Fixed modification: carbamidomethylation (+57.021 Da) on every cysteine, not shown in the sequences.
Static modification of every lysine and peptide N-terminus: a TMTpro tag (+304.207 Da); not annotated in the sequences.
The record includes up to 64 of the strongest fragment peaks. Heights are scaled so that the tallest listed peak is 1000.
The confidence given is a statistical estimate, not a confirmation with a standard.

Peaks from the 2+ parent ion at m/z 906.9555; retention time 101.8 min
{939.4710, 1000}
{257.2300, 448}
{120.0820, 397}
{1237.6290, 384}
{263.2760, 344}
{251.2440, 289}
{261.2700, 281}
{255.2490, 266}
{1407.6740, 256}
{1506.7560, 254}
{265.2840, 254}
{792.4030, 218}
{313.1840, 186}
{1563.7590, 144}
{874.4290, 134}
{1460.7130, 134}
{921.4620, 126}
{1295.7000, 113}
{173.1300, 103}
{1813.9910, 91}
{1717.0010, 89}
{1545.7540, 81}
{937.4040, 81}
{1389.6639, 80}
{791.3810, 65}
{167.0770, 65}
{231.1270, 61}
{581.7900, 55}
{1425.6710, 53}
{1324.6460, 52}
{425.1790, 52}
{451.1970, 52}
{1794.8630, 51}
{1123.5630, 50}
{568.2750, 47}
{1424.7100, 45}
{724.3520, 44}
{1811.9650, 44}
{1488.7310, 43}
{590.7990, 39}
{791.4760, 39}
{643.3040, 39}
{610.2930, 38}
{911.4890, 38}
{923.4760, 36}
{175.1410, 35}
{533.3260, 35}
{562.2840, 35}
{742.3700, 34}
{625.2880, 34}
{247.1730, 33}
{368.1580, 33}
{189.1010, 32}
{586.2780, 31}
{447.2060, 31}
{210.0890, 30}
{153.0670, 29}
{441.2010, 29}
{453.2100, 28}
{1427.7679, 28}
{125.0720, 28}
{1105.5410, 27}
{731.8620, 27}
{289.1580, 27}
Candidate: VEDGSFPSGGSTVGVN
Confidence: more likely than not, 75%
Competing matches: anything else, less likely, 25%
Observed mass: 1811.896 Da
Ions assigned: 874.43 (y10), 533.33 (b2), 792.40 (b5), 939.47 (b6), 1123.56 (b8), 1324.65 (b11), 1425.67 (b12), 921.46 (b6-H2O), 1105.54 (b8-H2O), 1407.67 (b12-H2O), 1506.76 (b13-H2O), 1563.76 (b14-H2O), 120.08 (immonium F)

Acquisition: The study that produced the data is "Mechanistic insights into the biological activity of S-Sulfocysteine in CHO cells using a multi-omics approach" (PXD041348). The analysed material came from Cricetulus griseus. The sample: run type: fraction series; strain: CHO-K1 GS; material: cells; extract: tryptic peptides, high pH reversed-phase fraction; fraction: fraction 1. The peptides come from proteins digested with trypsin. Instrument = timsTOF Pro.